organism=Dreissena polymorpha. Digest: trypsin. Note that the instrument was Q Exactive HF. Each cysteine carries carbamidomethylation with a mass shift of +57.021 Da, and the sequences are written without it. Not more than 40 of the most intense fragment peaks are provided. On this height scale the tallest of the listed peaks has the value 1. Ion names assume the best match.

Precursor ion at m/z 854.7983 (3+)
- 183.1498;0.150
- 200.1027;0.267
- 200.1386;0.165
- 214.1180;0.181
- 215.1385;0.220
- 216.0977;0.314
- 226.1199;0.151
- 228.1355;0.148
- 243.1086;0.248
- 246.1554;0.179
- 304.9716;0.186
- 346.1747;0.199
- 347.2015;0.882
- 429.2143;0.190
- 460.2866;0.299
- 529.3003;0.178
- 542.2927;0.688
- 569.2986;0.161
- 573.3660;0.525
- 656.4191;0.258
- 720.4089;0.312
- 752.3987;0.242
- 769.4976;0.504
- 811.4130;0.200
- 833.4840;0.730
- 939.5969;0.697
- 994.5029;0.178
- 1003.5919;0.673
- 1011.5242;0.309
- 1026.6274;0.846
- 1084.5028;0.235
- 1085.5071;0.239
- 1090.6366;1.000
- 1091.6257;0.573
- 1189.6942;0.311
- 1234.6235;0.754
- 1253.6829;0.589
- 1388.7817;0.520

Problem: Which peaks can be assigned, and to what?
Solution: 1090.6366 -> y10 | 347.2015 -> y3 | 1026.6274 -> y10-CH4SO | 833.4840 -> y7 | 939.5969 -> y9-CH4SO | 542.2927 -> b5 | 1003.5919 -> y9 | 1253.6829 -> y11 | 573.3660 -> y5 | 1388.7817 -> y13-CH4SO | 216.0977 -> int. NT | 720.4089 -> y6 | 1189.6942 -> y11-CH4SO | 1011.5242 -> b9 | 460.2866 -> y4 | 200.1027 -> int. AQ | 243.1086 -> int. NQ | 752.3987 -> b7-NH3 | 215.1385 -> int. IT | 429.2143 -> b4 | 214.1180 -> b2 | 246.1554 -> y2 | 994.5029 -> b9-NH3 | 200.1386 -> int. NI-CO | 228.1355 -> int. NI

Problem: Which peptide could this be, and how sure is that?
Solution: {"VNTNININQVAQYSGILM(+15.99)LITAR": "99%"}

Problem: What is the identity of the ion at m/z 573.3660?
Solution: The ion at m/z 573.3660 is y5, corresponding to the last 5 residues (LITAR), charge 1+.

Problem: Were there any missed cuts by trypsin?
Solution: None.

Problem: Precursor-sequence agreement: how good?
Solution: The error is +3.7 ppm, given a calculated m/z of 854.7951.